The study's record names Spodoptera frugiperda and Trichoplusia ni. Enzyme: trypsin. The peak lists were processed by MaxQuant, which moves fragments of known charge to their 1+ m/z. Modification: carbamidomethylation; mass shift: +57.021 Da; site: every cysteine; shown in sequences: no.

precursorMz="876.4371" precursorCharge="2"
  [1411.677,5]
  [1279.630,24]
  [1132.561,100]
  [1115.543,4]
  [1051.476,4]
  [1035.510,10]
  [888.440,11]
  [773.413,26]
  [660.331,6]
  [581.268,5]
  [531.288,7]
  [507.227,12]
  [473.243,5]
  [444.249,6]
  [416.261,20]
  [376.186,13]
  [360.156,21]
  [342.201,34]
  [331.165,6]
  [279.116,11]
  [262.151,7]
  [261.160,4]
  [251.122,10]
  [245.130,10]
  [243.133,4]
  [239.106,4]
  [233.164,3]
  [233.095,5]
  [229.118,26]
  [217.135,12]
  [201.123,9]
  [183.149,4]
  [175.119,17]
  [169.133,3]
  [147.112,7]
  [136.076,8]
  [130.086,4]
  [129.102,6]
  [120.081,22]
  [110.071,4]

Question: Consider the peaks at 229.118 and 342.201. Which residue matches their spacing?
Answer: Observed difference: 113.083. Matching residue: leucine or isoleucine (L/I). Residue mass: 113.084.

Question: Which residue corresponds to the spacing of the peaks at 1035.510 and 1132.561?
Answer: Gap of 97.051 observed, consistent with residue mass 97.053 for proline (P).

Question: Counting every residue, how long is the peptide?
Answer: Length: 14 residues.

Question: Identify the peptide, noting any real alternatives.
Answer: IDIMFPFDIEDLQR, 0.99

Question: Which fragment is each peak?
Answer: 120.081 [immonium F], 175.119 [y1], 201.123 [a2], 217.135 [internal-IM-28], 229.118 [b2], 243.133 [internal-IE], 245.130 [internal-IM], 251.122 [internal-MF-28], 279.116 [internal-MF], 342.201 [b3], 360.156 [internal-DIM], 376.186 [internal-FDI], 416.261 [y3], 473.243 [b4], 507.227 [internal-DIMF], 531.288 [y4], 660.331 [y5], 773.413 [y6], 888.440 [y7], 1035.510 [y8], 1115.543 [y9-17], 1132.561 [y9], 1279.630 [y10]